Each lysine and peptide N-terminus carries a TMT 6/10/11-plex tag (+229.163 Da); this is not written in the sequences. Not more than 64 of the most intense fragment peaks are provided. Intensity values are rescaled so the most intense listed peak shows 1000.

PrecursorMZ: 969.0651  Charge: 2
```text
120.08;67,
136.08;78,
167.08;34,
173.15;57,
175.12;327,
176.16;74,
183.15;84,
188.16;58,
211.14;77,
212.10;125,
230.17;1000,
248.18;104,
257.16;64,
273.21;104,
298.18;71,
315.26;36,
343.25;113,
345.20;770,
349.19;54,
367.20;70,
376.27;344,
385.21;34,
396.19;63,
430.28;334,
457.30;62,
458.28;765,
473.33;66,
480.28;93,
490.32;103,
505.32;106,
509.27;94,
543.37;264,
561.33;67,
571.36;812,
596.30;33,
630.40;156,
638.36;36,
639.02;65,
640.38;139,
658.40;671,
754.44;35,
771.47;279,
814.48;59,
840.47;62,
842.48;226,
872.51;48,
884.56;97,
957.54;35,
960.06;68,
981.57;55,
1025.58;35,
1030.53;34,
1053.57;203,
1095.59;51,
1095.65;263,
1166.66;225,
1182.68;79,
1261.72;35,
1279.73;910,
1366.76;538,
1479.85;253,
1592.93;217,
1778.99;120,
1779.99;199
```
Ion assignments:
m/z 175.12: y1+ +R
m/z 561.33: y5+
m/z 771.47: y7+ +PI
m/z 884.56: y8+ +L
m/z 1095.65: y10+ +PN
m/z 1182.68: y11+ +S
m/z 1279.73: y12+ +P
m/z 1366.76: y13+ +S
m/z 1479.85: y14+ +L
m/z 1592.93: y15+ +L
m/z 345.20: b1+ +D
m/z 458.28: b2+ +L
m/z 571.36: b3+ +L
m/z 658.40: b4+ +S
m/z 842.48: b6+ +PS
m/z 1053.57: b8+ +PN
m/z 1166.66: b9+ +L
m/z 257.16: y2-NH3+
m/z 754.44: y7-NH3+
m/z 981.57: y9-NH3+
m/z 1261.72: y12-H2O+
m/z 430.28: a2+
m/z 543.37: a3+
m/z 630.40: a4+
m/z 814.48: a6+
m/z 1025.58: a8+
m/z 960.06: prec-H2O++
m/z 183.15: internal LP-CO
m/z 211.14: internal LP
m/z 212.10: internal PN
m/z 298.18: internal LSP
m/z 385.21: internal LSPS
m/z 396.19: internal PSPN
m/z 509.27: internal PSPNL
m/z 230.17: whole tag
Putative peptide: DLLSPSPNLPISSIVR
Certainty: high
Calculated mass: 1936.1196 Da | Error: -2.0 ppm | Explained intensity: 79% | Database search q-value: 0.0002 | Source protein: Mf5 protein (Mf, Q9VFC7) | Location: 294-309 | Precursor neutral mass: 1936.116 Da | Residues whose order the peaks leave open: P7-N8, P10-I11, S12-V15

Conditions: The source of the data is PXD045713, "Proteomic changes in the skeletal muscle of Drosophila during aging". Sample from Drosophila melanogaster. Experimental condition: run type: fraction series; strain: w1118; material: thorax (skeletal muscle), male; mixed conditions: age 1 week and 8 weeks; fraction: 1. Proteolytic enzyme: trypsin. Note that the data were acquired on Orbitrap Fusion with HCD fragmentation.